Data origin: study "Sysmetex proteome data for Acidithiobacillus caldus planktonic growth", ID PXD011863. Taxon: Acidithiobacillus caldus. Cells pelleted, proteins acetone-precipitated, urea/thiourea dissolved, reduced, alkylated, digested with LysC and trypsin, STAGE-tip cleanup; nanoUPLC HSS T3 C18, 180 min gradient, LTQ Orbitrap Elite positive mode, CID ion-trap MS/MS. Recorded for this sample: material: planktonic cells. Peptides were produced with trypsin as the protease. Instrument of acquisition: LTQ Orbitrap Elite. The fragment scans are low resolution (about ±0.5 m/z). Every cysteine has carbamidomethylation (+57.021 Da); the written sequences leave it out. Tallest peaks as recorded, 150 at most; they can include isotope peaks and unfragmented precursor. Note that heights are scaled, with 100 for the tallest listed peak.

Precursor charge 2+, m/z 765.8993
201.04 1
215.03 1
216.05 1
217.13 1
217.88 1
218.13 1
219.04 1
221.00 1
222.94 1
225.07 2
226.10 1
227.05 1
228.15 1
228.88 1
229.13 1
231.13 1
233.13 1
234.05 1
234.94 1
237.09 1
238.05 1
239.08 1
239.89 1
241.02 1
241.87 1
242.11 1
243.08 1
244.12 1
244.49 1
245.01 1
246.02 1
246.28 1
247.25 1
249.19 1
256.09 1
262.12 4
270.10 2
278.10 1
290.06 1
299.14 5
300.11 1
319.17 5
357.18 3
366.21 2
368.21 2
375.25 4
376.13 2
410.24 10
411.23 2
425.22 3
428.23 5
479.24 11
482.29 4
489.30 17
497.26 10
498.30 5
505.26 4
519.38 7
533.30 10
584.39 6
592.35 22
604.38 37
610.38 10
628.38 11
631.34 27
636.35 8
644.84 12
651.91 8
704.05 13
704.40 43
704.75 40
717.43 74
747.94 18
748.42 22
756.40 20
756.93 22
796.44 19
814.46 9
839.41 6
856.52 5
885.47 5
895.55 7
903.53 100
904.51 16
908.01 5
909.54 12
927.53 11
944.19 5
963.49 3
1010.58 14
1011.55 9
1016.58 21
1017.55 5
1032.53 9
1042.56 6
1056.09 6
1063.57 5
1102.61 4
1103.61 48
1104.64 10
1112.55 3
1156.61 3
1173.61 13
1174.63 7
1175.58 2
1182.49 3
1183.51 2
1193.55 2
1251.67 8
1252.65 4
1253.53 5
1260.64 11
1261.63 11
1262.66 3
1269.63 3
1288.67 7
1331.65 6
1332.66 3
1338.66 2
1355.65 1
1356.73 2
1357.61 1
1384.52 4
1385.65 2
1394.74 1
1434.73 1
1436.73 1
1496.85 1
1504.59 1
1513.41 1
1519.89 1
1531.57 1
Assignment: ELGQSLWLDNLSR (very high, 99%)
Modifications: none | Formula: C67H107N19O22 | Precursor error: +0.2 ppm | Bonds covered: 10 of 12 | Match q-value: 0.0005 | Precursor neutral mass: 1529.784 Da | Order taken from the database: E1-L2, G3-Q4
Explained peaks: 225.07 [b2-18] | 262.12 [y2] | 357.18 [y3-18] | 375.25 [y3] | 410.24 [b4-18] | 428.23 [b4] | 489.30 [y4] | 497.26 [b5-18] | 604.38 [y5] | 610.38 [b6-18] | 628.38 [b6] | 644.84 [y11(2+)] | 717.43 [y6] | 756.93 [p-18(2+)] | 796.44 [b7-18] | 814.46 [b7] | 885.47 [y7-18] | 903.53 [y7] | 904.51 [y7+i] | 909.54 [b8-18] | 927.53 [b8] | 1016.58 [y8] | 1017.55 [y8+i] | 1042.56 [b9] | 1103.61 [y9] | 1104.64 [y9+i] | 1156.61 [b10] | 1251.67 [b11-18] | 1269.63 [b11] | 1288.67 [y11] | 1338.66 [b12-18] | 1356.73 [b12] | 1357.61 [b12+i]